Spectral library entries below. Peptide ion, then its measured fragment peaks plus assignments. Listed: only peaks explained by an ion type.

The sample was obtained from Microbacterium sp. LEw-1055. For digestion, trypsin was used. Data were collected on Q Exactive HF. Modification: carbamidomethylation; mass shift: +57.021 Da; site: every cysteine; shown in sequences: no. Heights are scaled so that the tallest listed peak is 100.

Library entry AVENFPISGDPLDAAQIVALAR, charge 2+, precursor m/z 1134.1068
171.112 26 b2
175.119 13 y1
183.149 32 int(PI-28)
211.144 20 int(PI)
226.082 17 int(EN-18)
229.116 3 int(VE)
234.122 3 int(NF-28)
244.092 21 int(EN)
245.130 3 int(FP)
246.156 12 y2
262.118 8 int(NF)
298.175 9 int(PIS)
300.154 10 b3
343.162 4 int(VEN)
359.239 9 y3
373.153 4 int(ENF-18)
391.160 12 int(ENF)
397.170 3 b4-17
414.198 15 b4
430.277 18 y4
470.224 30 int(PISGD)
529.344 13 y5
533.273 5 a5
544.239 3 b5-17
561.266 25 b5
642.434 4 y6
770.495 8 y7
841.527 9 y8
912.563 35 y9
1027.583 9 y10
1140.677 3 y11
1237.727 100 y12
1352.741 10 y13
1409.768 22 y14
1496.820 24 y15
1609.877 4 y16
1706.945 61 y17
Match probability: 0.99

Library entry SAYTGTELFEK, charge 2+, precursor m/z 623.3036
86.097 3 imm. L/I
102.056 1 imm. E
120.081 4 imm. F
129.102 6 y1-18
130.087 2 y1-17
131.081 29 a2
136.076 100 imm. Y
147.113 7 y1
159.077 14 b2
237.123 6 int(YT-28)
258.145 2 y2-18
265.118 5 int(YT)
270.108 2 int(GTE-18)
276.156 4 y2
277.118 4 int(FE)
288.121 1 int(GTE)
322.141 2 b3
389.166 2 int(TGTE)
423.226 7 y3
536.307 4 y4
823.420 9 y7
924.472 7 y8
Match probability: 0.99

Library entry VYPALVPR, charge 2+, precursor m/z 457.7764
70.066 100 imm. P
72.082 43 imm. V
86.097 39 imm. L/I
136.076 92 imm. Y
141.102 34 int(PA-28)
169.097 45 int(PA)
175.120 12 y1
235.144 32 a2
282.180 13 int(PAL)
484.327 13 y4
555.362 30 y5
652.415 37 y6
Match probability: 0.99